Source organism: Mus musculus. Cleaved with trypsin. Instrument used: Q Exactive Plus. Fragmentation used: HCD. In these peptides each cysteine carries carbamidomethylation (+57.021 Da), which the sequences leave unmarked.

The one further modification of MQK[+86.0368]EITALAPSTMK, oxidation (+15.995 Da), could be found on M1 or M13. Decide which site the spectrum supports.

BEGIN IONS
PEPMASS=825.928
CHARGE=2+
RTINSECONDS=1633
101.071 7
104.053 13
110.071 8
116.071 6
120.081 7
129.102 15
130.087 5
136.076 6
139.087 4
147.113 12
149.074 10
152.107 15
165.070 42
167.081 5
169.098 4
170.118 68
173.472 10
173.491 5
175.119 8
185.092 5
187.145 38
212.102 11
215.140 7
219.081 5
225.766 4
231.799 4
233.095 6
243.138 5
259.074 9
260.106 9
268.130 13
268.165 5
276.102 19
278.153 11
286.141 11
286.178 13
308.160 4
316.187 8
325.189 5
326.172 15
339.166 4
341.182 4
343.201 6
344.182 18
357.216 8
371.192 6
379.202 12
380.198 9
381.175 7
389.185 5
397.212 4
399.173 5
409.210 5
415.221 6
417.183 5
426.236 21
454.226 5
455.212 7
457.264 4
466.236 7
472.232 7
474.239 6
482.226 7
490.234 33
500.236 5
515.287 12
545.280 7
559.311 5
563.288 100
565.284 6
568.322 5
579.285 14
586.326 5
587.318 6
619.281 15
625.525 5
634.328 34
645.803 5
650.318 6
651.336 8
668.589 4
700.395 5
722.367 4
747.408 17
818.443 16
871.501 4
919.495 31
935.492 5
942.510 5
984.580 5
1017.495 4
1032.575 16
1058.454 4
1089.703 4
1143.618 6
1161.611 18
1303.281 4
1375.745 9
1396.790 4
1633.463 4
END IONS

Looking at b3 at 490.234, y5 at 563.288 and y6 at 634.328, the match is with M1, not with M13. With the modification at M1, the peptide reads M[+15.9949]QK[+86.0368]EITALAPSTMK.

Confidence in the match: highly likely, 90%
Peak assignments: 147.113 (y1) | 278.153 (y2) | 379.202 (y3) | 466.236 (y4) | 563.288 (y5) | 634.328 (y6) | 747.408 (y7) | 818.443 (y8) | 919.495 (y9) | 1032.575 (y10) | 1161.611 (y11) | 1375.745 (y12) | 276.102 (b2) | 490.234 (b3) | 619.281 (b4) | 129.102 (y1-H2O) | 130.087 (y1-NH3) | 545.280 (y5-H2O) | 1143.618 (y11-H2O) | 212.102 (b2-CH4SO) | 259.074 (b2-NH3) | 426.236 (b3-CH4SO) | 268.130 (internal PST-H2O) | 268.165 (internal ITA-H2O) | 286.141 (internal PST) | 286.178 (internal ITA) | 326.172 (internal EIT-H2O) | 344.182 (internal EIT) | 357.216 (internal TALA) | 415.221 (internal EITA) | 417.183 (internal PSTM) | 457.264 (internal K[+86.0368]EI) | 101.071 (Imm-Q) | 104.053 (Imm-M)